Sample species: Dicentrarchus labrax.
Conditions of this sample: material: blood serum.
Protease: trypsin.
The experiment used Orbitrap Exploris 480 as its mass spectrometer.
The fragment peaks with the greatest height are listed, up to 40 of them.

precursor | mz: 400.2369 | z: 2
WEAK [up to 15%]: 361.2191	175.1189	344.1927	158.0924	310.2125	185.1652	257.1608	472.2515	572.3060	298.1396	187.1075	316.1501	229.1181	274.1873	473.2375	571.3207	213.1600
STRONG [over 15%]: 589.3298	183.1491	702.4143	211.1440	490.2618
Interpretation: PIVESVR
Probability: 0.99
Explained intensity: 100%
Backbone bonds with an ion: 6 of 6
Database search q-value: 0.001
Taxon: Dicentrarchus labrax
Neutral mass: 798.459 Da
Termini: one end was not made by the enzyme
Order taken from the database: none
Assigned peaks:
m/z 158.0924: y1-NH3
m/z 175.1189: y1
m/z 183.1491: a2
m/z 185.1652: int IV-CO
m/z 187.1075: int SV
m/z 211.1440: b2
m/z 213.1600: int IV
m/z 229.1181: int VE
m/z 257.1608: y2-NH3
m/z 274.1873: y2
m/z 298.1396: int VES-H2O
m/z 310.2125: b3
m/z 316.1501: int VES
m/z 344.1927: y3-NH3
m/z 361.2191: y3
m/z 472.2515: y4-H2O
m/z 473.2375: y4-NH3
m/z 490.2618: y4
m/z 571.3207: y5-H2O
m/z 572.3060: y5-NH3
m/z 589.3298: y5
m/z 702.4143: y6